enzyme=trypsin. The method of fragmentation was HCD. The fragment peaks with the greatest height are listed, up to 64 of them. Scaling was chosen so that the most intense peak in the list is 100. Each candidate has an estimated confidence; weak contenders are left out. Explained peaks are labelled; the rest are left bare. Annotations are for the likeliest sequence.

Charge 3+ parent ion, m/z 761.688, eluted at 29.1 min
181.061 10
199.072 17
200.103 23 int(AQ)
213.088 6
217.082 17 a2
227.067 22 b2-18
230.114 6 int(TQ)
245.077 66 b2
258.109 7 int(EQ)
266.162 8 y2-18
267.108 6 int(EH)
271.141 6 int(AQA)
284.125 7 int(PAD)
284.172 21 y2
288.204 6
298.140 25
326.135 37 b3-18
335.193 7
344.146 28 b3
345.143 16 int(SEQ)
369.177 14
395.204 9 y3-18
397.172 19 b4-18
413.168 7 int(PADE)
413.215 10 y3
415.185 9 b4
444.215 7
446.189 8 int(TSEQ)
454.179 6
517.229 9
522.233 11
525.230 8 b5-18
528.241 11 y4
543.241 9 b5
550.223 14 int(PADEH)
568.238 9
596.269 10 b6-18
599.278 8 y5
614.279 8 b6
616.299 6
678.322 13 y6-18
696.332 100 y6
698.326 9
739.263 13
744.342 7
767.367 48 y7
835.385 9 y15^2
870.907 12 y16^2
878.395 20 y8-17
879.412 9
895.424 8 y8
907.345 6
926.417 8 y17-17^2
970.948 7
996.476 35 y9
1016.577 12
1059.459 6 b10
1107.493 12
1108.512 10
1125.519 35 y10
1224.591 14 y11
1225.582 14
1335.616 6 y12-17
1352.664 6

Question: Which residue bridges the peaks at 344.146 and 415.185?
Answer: Peak-to-peak difference 71.039; matches alanine (A), residue mass 71.037.

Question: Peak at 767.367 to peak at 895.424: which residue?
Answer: That is a gap of 128.057, so it matches glutamine (Q) (residue mass 128.059).

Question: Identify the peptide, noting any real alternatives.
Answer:
1. EDVAQATSEQVETQAPADEHK: secure

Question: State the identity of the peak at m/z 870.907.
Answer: The peak at m/z 870.907 comes from y16^2, that is, the last 16 residues (ATSEQVETQAPADEHK), charge 2+.

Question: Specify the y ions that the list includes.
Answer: y2, y3, y4, y5, y6, y7, y8, y9, y10, y11, y15 and y16.

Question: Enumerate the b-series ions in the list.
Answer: b2, b3, b4, b5, b6 and b10.

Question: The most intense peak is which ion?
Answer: m/z 696.332 is identified as y6, representing the last 6 residues (PADEHK), charge 1+.